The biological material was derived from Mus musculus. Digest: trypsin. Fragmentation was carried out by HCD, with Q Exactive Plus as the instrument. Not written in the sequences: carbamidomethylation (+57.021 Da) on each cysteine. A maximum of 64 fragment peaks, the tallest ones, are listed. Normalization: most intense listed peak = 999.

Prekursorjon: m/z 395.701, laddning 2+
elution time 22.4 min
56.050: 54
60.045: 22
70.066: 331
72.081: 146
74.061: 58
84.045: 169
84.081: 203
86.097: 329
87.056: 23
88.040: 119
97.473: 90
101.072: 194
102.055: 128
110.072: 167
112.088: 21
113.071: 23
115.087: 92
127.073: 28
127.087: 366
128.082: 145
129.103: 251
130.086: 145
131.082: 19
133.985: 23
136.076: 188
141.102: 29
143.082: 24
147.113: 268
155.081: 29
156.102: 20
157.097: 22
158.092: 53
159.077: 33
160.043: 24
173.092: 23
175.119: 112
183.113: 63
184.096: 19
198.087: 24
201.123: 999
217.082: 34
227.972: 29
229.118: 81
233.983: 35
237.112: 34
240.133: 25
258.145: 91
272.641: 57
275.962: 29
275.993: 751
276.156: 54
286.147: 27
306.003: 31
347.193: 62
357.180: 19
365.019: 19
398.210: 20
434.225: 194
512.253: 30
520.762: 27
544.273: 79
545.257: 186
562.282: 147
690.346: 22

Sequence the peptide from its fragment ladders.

Precursor m/z = 395.701, charge = 2+, neutral mass = 789.387 Da.

Reading from the C-terminal end, the y series starts at water plus a proton (19.018):
y1 147.113: +128.095 = K
y2 276.156: +129.043 = E
y3 347.193: +71.037 = A
y4 434.225: +87.032 = S
y5 562.282: +128.057 = Q
The whole peptide (MH+) lies 228.11 above the last y ion, matching a gap that could be D + L/I, or E + V, or M + P

Reading the b ions from the N-terminus, with a proton (1.007) as the start:
b2 229.118: +228.111 = a gap that could be D + L/I, or E + V, or M + P
b3 357.180: +128.062 = Q

The steps fix (228.111 Da)QSAEK, where a mass stands for residues that they leave open.

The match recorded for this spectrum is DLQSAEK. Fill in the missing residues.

Gap 228.111 -> DL (228.111)
Its calculated mass is 789.387 Da, and the precursor gives 789.387.

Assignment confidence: 0.98
Peak identities:
201.123  a(2)
86.097  imm L/I
147.113  y(1)
129.103  y(1)-H2O
84.081  imm K-NH3
434.225  y(4)
101.072  imm Q
545.257  y(5)-NH3
84.045  imm E-H2O
562.282  y(5)
130.086  y(1)-NH3
102.055  imm E
88.040  a(1)
258.145  y(2)-H2O
229.118  b(2)
544.273  y(5)-H2O
347.193  y(3)
272.641  y(5)-H2O(2+)
276.156  y(2)
60.045  imm S
357.180  b(3)